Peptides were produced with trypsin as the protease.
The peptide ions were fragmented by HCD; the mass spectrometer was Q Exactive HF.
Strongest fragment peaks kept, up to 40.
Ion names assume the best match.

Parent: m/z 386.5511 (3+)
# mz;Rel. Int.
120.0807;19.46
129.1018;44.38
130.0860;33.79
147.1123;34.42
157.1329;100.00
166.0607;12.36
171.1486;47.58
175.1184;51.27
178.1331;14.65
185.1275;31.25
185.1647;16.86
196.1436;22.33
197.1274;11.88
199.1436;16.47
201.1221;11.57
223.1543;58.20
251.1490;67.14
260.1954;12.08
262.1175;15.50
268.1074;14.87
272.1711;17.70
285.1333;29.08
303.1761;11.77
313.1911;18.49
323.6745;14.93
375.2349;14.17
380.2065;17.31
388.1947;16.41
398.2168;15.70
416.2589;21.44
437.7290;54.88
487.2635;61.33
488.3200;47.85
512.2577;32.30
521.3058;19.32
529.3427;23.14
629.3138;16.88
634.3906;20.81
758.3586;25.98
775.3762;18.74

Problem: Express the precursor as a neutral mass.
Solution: A neutral mass of 1156.631 Da follows from (m/z − 1.00728) × 3.

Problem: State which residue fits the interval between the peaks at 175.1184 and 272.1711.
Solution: The match is proline (P): gap 97.0527, residue mass 97.0528.

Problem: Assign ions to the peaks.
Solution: 157.13 [a2], 175.12 [y1], 185.13 [b2], 272.17 [y2], 323.67 [y5 2+], 388.19 [y6 2+], 437.73 [y7 2+], 487.26 [y8 2+], 629.31 [y5-NH3], 758.36 [y6-NH3], 775.38 [y6]

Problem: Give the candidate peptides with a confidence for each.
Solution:
  ALVVEMSRPR (very high, 99%)

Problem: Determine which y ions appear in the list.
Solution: y1, y2, y5, y6, y7 and y8.

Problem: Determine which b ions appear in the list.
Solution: b2.

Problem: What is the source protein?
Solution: RNA-binding protein 14 (Rbm14, Q8C2Q3), residues 65 to 74; the same sequence is also encoded elsewhere (other genes: 2).